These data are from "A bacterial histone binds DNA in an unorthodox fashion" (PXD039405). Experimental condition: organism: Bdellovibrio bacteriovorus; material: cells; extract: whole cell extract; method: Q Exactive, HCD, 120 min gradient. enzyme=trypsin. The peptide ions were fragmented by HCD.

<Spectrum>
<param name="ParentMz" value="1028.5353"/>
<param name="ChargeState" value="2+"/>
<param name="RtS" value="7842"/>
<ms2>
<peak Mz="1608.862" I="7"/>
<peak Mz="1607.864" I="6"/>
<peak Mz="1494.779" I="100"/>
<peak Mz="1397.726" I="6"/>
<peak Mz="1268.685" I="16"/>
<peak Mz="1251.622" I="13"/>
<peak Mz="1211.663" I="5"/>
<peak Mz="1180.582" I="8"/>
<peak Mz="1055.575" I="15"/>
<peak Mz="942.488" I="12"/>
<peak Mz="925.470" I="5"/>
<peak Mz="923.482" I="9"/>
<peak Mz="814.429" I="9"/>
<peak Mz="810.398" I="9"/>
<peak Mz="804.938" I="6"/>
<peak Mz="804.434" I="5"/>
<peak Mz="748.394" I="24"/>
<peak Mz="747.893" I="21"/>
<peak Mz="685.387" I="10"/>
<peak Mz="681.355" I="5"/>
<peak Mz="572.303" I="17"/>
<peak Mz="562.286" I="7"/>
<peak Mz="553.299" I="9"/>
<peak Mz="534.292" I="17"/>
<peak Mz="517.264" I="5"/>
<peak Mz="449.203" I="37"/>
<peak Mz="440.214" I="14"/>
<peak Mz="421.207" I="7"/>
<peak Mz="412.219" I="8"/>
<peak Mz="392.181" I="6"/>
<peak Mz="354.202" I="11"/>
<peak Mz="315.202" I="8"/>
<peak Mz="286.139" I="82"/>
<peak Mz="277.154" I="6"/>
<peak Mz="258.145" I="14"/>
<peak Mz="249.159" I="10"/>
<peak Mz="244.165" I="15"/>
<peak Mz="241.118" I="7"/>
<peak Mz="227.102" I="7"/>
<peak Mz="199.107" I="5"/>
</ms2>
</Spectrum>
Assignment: DGIYLPEGGVIQEIGAEAPK, probability 99%
PTMs: none; Monoisotopic mass: 2055.0524 Da; Mass error: +1.8 ppm; Bond coverage: 13 of 19; Precursor neutral mass: 2055.056 Da; Residues the ladder does not order: D1-I3, G9-V10, G15-E17, P19-K20
Ions assigned:
m/z 199.107: internal PE-CO
m/z 227.102: internal PE
m/z 244.165: y(2)+
m/z 249.159: internal IY-CO
m/z 258.145: a(3)+
m/z 277.154: internal IY
m/z 286.139: b(3)+
m/z 315.202: y(3)+
m/z 421.207: a(4)+
m/z 440.214: internal PEGGV
m/z 449.203: b(4)+
m/z 534.292: a(5)+
m/z 553.299: internal PEGGVI
m/z 562.286: b(5)+
m/z 572.303: y(6)+
m/z 685.387: y(7)+
m/z 747.893: y(15)++
m/z 748.394: y(15)++ M+1
m/z 804.434: y(16)++
m/z 804.938: y(16)++ M+1
m/z 814.429: y(8)+
m/z 925.470: y(9)-NH3+
m/z 942.488: y(9)+
m/z 1055.575: y(10)+
m/z 1211.663: y(12)+
m/z 1268.685: y(13)+
m/z 1397.726: y(14)+
m/z 1494.779: y(15)+
m/z 1607.864: y(16)+
m/z 1608.862: y(16)+ M+1